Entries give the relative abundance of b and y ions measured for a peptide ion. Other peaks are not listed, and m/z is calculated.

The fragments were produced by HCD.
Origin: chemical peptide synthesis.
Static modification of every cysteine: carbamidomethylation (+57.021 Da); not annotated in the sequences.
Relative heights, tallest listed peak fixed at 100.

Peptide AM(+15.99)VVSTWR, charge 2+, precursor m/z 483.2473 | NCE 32
> moz:175.119; ab:45; id:y_1
> moz:219.080; ab:53; id:b_2
> moz:318.148; ab:19; id:b_3
> moz:361.198; ab:4; id:y_2
> moz:462.246; ab:7; id:y_3
> moz:549.278; ab:45; id:y_4
> moz:648.346; ab:70; id:y_5
> moz:747.415; ab:100; id:y_6

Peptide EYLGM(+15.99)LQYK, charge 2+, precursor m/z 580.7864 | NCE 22
> moz:147.113; ab:17; id:y_1
> moz:293.113; ab:30; id:b_2
> moz:310.176; ab:27; id:y_2
> moz:378.191; ab:2; id:y_6 2+
> moz:406.197; ab:5; id:b_3
> moz:434.733; ab:57; id:y_7 2+
> moz:438.235; ab:12; id:y_3
> moz:516.265; ab:3; id:y_8 2+
> moz:551.319; ab:31; id:y_4
> moz:698.354; ab:13; id:y_5
> moz:755.376; ab:100; id:y_6
> moz:868.460; ab:55; id:y_7

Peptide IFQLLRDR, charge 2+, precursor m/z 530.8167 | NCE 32
> moz:175.119; ab:100; id:y_1
> moz:261.160; ab:14; id:b_2
> moz:290.146; ab:7; id:y_2
> moz:336.711; ab:3; id:y_5 2+
> moz:389.218; ab:14; id:b_3
> moz:400.741; ab:13; id:y_6 2+
> moz:474.275; ab:50; id:y_7 2+
> moz:559.331; ab:4; id:y_4
> moz:672.415; ab:3; id:y_5
> moz:771.488; ab:4; id:b_6
> moz:800.474; ab:6; id:y_6
> moz:886.515; ab:65; id:b_7
> moz:947.542; ab:5; id:y_7

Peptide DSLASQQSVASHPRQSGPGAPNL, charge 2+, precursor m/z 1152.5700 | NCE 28
> moz:246.145; ab:2; id:y_2
> moz:316.150; ab:7; id:b_3
> moz:343.198; ab:34; id:y_3
> moz:387.187; ab:8; id:b_4
> moz:414.235; ab:4; id:y_4
> moz:474.219; ab:4; id:b_5
> moz:568.309; ab:15; id:y_6
> moz:602.278; ab:6; id:b_6
> moz:625.330; ab:9; id:y_7
> moz:712.362; ab:4; id:y_8
> moz:730.337; ab:8; id:b_7
> moz:787.905; ab:3; id:y_16 2+
> moz:817.369; ab:6; id:b_8
> moz:840.421; ab:3; id:y_9
> moz:851.935; ab:6; id:y_17 2+
> moz:868.919; ab:3; id:b_17 2+
> moz:915.964; ab:8; id:y_18 2+
> moz:916.437; ab:7; id:b_9
> moz:917.446; ab:3; id:b_18 2+
> moz:945.956; ab:13; id:b_19 2+
> moz:959.480; ab:22; id:y_19 2+
> moz:981.475; ab:100; id:b_20 2+
> moz:994.998; ab:17; id:y_20 2+
> moz:996.522; ab:2; id:y_10
> moz:1030.001; ab:4; id:b_21 2+
> moz:1051.541; ab:7; id:y_21 2+
> moz:1074.506; ab:3; id:b_11
> moz:1087.023; ab:18; id:b_22 2+
> moz:1093.575; ab:77; id:y_11
> moz:1095.057; ab:27; id:y_22 2+
> moz:1211.565; ab:20; id:b_12
> moz:1230.634; ab:15; id:y_12
> moz:1317.666; ab:12; id:y_13
> moz:1388.703; ab:13; id:y_14
> moz:1487.771; ab:2; id:y_15
> moz:1574.803; ab:2; id:y_16

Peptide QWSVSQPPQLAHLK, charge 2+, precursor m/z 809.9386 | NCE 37
> moz:147.113; ab:9; id:y_1
> moz:260.197; ab:4; id:y_2
> moz:315.145; ab:14; id:b_2
> moz:397.256; ab:20; id:y_3
> moz:402.177; ab:10; id:b_3
> moz:403.748; ab:2; id:y_7 2+
> moz:452.274; ab:8; id:y_8 2+
> moz:468.293; ab:13; id:y_4
> moz:581.377; ab:8; id:y_5
> moz:709.436; ab:3; id:y_6
> moz:806.488; ab:18; id:y_7
> moz:903.541; ab:100; id:y_8
> moz:1118.632; ab:11; id:y_10
> moz:1217.700; ab:3; id:y_11
> moz:1304.732; ab:3; id:y_12

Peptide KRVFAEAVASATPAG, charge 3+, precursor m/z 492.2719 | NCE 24
> moz:147.076; ab:3; id:y_2
> moz:244.129; ab:100; id:y_3
> moz:345.177; ab:3; id:y_4
> moz:401.732; ab:3; id:b_7 2+
> moz:451.266; ab:5; id:b_8 2+
> moz:486.785; ab:9; id:b_9 2+
> moz:530.301; ab:12; id:b_10 2+
> moz:565.819; ab:26; id:b_11 2+
> moz:616.343; ab:95; id:b_12 2+
> moz:664.870; ab:1; id:b_13 2+
> moz:731.420; ab:2; id:b_6
> moz:802.457; ab:2; id:b_7
> moz:901.525; ab:3; id:b_8
> moz:972.562; ab:2; id:b_9
> moz:1130.632; ab:2; id:b_11

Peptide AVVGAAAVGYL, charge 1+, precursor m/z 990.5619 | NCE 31
> moz:171.113; ab:10; id:b_2
> moz:270.181; ab:7; id:b_3
> moz:295.165; ab:7; id:y_2
> moz:327.203; ab:14; id:b_4
> moz:352.187; ab:7; id:y_3
> moz:398.240; ab:35; id:b_5
> moz:451.255; ab:9; id:y_4
> moz:469.277; ab:96; id:b_6
> moz:522.292; ab:10; id:y_5
> moz:540.314; ab:100; id:b_7
> moz:639.382; ab:12; id:b_8
> moz:696.404; ab:10; id:b_9

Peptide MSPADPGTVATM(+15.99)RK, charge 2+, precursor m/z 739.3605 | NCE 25
> moz:219.080; ab:3; id:b_2
> moz:316.133; ab:1; id:b_3
> moz:387.170; ab:3; id:b_4
> moz:488.766; ab:41; id:y_9 2+
> moz:502.197; ab:30; id:b_5
> moz:546.279; ab:6; id:y_10 2+
> moz:551.297; ab:2; id:y_4
> moz:622.334; ab:5; id:y_5
> moz:630.324; ab:100; id:y_12 2+
> moz:666.308; ab:2; id:b_13 2+
> moz:673.840; ab:15; id:y_13 2+
> moz:721.403; ab:2; id:y_6
> moz:822.450; ab:2; id:y_7
> moz:879.472; ab:2; id:y_8
> moz:976.524; ab:70; id:y_9
> moz:1091.551; ab:7; id:y_10
> moz:1162.589; ab:3; id:y_11
> moz:1259.641; ab:4; id:y_12

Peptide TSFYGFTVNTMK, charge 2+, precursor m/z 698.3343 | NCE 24
> moz:147.113; ab:3; id:y_1
> moz:189.087; ab:16; id:b_2
> moz:278.153; ab:3; id:y_2
> moz:336.155; ab:24; id:b_3
> moz:379.201; ab:4; id:y_3
> moz:493.244; ab:9; id:y_4
> moz:499.219; ab:8; id:b_4
> moz:530.760; ab:5; id:y_9 2+
> moz:556.240; ab:3; id:b_5
> moz:592.312; ab:8; id:y_5
> moz:604.294; ab:25; id:y_10 2+
> moz:647.810; ab:2; id:y_11 2+
> moz:693.360; ab:24; id:y_6
> moz:703.309; ab:3; id:b_6
> moz:840.428; ab:21; id:y_7
> moz:897.450; ab:100; id:y_8
> moz:1060.513; ab:58; id:y_9
> moz:1207.582; ab:21; id:y_10
> moz:1294.614; ab:2; id:y_11

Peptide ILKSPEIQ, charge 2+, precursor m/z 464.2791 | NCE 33
> moz:147.076; ab:100; id:y_1
> moz:227.175; ab:11; id:b_2
> moz:260.160; ab:24; id:y_2
> moz:355.270; ab:6; id:b_3
> moz:442.302; ab:15; id:b_4
> moz:486.256; ab:35; id:y_4
> moz:668.398; ab:37; id:b_6
> moz:701.383; ab:46; id:y_6
> moz:781.482; ab:9; id:b_7
> moz:814.467; ab:24; id:y_7